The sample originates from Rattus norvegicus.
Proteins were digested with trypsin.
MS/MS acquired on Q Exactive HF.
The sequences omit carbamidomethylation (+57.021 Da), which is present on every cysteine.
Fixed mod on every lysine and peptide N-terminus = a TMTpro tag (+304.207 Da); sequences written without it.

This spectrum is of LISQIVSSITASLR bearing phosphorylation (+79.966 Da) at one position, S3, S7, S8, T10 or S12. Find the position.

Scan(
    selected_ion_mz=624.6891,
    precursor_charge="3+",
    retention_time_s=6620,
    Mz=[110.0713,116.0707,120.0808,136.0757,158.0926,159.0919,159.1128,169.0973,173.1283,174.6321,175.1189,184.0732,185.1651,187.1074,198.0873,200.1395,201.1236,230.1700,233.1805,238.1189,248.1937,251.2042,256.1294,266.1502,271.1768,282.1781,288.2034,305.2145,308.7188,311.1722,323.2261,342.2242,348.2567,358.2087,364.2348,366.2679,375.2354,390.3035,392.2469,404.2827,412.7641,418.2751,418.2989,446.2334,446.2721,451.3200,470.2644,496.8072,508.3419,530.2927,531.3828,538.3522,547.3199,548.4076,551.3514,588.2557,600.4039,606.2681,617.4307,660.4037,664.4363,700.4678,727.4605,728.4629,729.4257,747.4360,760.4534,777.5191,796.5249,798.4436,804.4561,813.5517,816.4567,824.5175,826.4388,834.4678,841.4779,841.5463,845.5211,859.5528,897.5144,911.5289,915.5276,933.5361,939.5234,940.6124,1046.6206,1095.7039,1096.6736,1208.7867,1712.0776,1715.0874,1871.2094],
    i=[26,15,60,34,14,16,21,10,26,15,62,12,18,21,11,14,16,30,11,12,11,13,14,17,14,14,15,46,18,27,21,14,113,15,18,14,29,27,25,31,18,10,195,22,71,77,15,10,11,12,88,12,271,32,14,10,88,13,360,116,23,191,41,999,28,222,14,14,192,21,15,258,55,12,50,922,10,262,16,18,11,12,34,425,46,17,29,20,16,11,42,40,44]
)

Agreement with b4 at 826.4388, y8 at 834.4678 and y9 at 933.5361 is found for S3 but not for S7. Evidence: y7 at 747.4360, y8 at 834.4678 and y9 at 933.5361. Fits S3. Does not fit S8. y5 at 547.3199, y8 at 834.4678 and y9 at 933.5361 will fit S3 but will not fit T10. The modified site is S3, giving LIS(+79.97)QIVSSITASLR.

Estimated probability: 0.99
Peak annotations: 728.4629 = b4-H3PO4, 834.4678 = y8, 933.5361 = y9, 547.3199 = y5, 841.5463 = b5-H3PO4, 747.4360 = y7, 418.2989 = b1, 660.4037 = y6, 600.4039 = b3-H3PO4, 531.3828 = b2, 446.2721 = y4, 175.1189 = y1, 816.4567 = y8-H2O, 826.4388 = b4, 939.5234 = b5, 305.2145 = intact tag, 915.5276 = y9-H2O, 375.2354 = y3, 1046.6206 = y10, 729.4257 = y7-H2O, 390.3035 = a1, 173.1283 = internal-SI-CO, 187.1074 = internal-VS, 798.4436 = a4, 159.1128 = internal-VS-CO, 940.6124 = b6-H3PO4, 201.1236 = internal-SI, 288.2034 = y2, 358.2087 = y3-NH3, 271.1768 = y2-NH3, 158.0926 = y1-NH3, 530.2927 = y5-NH3, 911.5289 = a5, 169.0973 = internal-VS-H2O